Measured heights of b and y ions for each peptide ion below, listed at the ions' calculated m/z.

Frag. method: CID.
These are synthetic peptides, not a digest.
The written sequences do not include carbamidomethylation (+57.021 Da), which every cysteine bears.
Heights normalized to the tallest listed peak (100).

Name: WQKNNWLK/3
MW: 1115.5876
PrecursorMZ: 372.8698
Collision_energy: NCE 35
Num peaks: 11
130.60 25 y2^2
147.11 19 y1
260.20 31 y2
315.15 12 b2
401.73 56 y6^2
429.21 12 b6^2
446.28 25 y3
465.76 100 y7^2
485.75 25 b7^2
560.32 6 y4
674.36 31 y5

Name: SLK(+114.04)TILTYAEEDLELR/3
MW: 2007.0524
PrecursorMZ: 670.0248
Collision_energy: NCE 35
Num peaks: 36
201.12 2 b2
265.67 2 y4^2
288.20 27 y2
385.74 2 b6^2
387.70 1 y6^2
417.25 49 y3
436.27 3 b7^2
443.26 18 b3
452.22 8 y7^2
487.74 10 y8^2
517.80 11 b8^2
530.33 27 y4
544.31 23 b4
553.32 22 b9^2
569.27 33 y9^2
617.84 24 b10^2
619.80 42 y10^2
645.36 50 y5
657.39 17 b5
682.36 5 b11^2
732.88 3 y12^2
739.87 33 b12^2
770.48 100 b6
774.40 56 y6
783.41 8 y13^2
796.41 15 b13^2
860.94 19 b14^2
871.52 19 b7
903.44 62 y7
904.48 67 y14^2
917.48 57 b15^2
974.48 34 y8
1034.59 13 b8
1105.63 9 b9
1137.54 4 y9
1234.67 3 b10

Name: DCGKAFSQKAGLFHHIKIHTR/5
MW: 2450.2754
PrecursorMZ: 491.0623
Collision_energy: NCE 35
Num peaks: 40
207.12 6 y3^2
263.66 6 y4^2
276.06 21 b2
302.19 56 y7^3
327.71 6 y5^2
347.87 18 y8^3
384.25 26 y6^2
396.90 9 y9^3
413.23 18 y3
434.59 6 y10^3
452.78 100 y7^2
461.18 21 b4
470.90 9 b13^3
477.28 74 y12^3
511.74 6 b9^2
516.59 26 b14^3
519.98 35 y13^3
521.31 15 y8^2
526.31 24 y4
532.22 9 b5
547.26 6 b10^2
562.27 15 b15^3
591.67 26 y15^3
594.84 18 y9^2
599.97 3 b16^3
632.31 3 b12^2
640.70 9 y16^3
642.66 9 b17^3
651.38 6 y10^2
654.40 21 y5
664.37 71 y17^3
679.29 21 b6
679.89 18 y11^2
705.85 9 b13^2
715.41 26 y12^2
766.32 9 b7
767.49 9 y6
774.37 26 b14^2
779.46 6 y13^2
894.38 6 b8

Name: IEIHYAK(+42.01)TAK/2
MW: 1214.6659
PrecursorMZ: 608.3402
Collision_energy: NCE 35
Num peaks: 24
218.15 3 y2
243.13 17 b2
319.20 7 y3
328.67 2 b5^2
356.22 4 b3
362.21 2 y6^2
364.19 1 b6^2
430.73 48 y7^2
487.28 100 y8^2
489.30 11 y4
493.28 23 b4
499.77 4 b8^2
535.29 13 b9^2
551.80 22 y9^2
560.34 27 y5
656.34 14 b5
723.40 70 y6
727.38 8 b6
860.46 50 y7
897.48 7 b7
973.55 20 y8
998.53 4 b8
1069.57 10 b9
1102.59 3 y9

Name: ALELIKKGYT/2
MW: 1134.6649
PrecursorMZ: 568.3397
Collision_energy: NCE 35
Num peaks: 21
185.13 32 b2
283.13 4 y2
298.67 2 y5^2
314.17 37 b3
355.22 3 y6^2
398.77 2 b7^2
411.76 20 y7^2
427.26 45 b4
468.25 39 y4
476.28 100 y8^2
508.81 48 b9^2
532.82 47 y9^2
540.34 24 b5
596.34 74 y5
668.43 2 b6
709.42 88 y6
796.53 13 b7
822.51 66 y7
853.55 8 b8
951.55 55 y8
1016.61 6 b9

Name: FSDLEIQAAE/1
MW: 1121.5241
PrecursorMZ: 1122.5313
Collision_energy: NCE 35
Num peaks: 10
418.19 4 y4
531.28 6 y5
592.26 6 b5
660.32 5 y6
705.35 16 b6
773.40 6 y7
833.40 27 b7
888.43 2 y8
904.44 61 b8
975.46 100 y9

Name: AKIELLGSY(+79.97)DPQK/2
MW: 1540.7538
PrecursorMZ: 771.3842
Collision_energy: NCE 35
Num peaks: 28
313.22 4 b3
372.22 45 y3
409.16 1 y6^2
442.27 8 b4
487.25 3 y4
494.21 3 y8^2
528.26 1 b9^2
550.75 2 y9^2
555.35 17 b5
585.78 1 b10^2
634.30 2 b11^2
668.43 50 b6
671.82 2 y11^2
698.33 4 b12^2
725.46 15 b7
730.28 14 y5
735.87 6 y12^2
812.49 6 b8
817.31 18 y6
874.33 100 y7
987.42 39 y8
1055.52 5 b9
1100.50 24 y9
1170.54 77 b10
1229.54 7 y10
1267.60 1 b11
1342.63 14 y11
1395.66 9 b12

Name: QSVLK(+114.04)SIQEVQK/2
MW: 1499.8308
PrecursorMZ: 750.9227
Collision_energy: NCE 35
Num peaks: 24
275.17 7 y2
315.17 4 b3
374.24 9 y3
416.23 9 y7^2
428.25 8 b4
503.28 24 y4
537.30 23 y8^2
593.84 27 y9^2
613.84 2 b10^2
631.34 25 y5
643.38 15 y10^2
670.39 17 b5
677.87 8 b11^2
686.89 3 y11^2
744.43 14 y6
831.46 100 y7
870.50 5 b7
998.56 7 b8
1073.59 23 y8
1127.61 3 b9
1186.68 15 y9
1226.67 5 b10
1285.75 3 y10
1354.73 4 b11